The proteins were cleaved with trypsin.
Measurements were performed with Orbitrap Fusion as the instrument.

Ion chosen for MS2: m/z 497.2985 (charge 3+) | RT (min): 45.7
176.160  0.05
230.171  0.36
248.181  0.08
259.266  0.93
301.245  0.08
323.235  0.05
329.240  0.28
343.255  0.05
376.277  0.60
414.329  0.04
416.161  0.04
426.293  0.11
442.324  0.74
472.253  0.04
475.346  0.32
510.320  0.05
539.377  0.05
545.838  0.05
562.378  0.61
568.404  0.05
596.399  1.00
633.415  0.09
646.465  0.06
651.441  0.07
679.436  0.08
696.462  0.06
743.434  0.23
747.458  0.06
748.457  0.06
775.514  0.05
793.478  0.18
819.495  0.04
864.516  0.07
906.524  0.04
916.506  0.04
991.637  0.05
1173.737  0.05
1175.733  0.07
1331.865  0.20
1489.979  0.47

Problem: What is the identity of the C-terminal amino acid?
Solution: K (lysine).

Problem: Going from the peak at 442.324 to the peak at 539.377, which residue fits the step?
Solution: They sit 97.053 apart, and that matches proline (P) (residue mass 97.053).

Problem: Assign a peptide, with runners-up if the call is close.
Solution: [+229.1629]-VLPGM[+15.9949]NASVK[+229.1629] (confidence 0.99)

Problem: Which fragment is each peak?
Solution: 230.17 intact tag, 301.25 a1, 329.24 b1, 376.28 y1, 414.33 a2, 416.16 int PGM[+15.9949]N, 442.32 b2, 475.35 y2, 539.38 b3, 562.38 y3, 568.40 a4, 596.40 b4, 633.42 y4, 679.44 b5-CH4SO, 743.43 b5, 747.46 y5, 793.48 b6-CH4SO, 864.52 b7-CH4SO

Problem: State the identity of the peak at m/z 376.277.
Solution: m/z 376.277 is due to y1, that is, the last residue (K), charge 1+.

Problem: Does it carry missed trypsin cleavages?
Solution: The peptide contains none.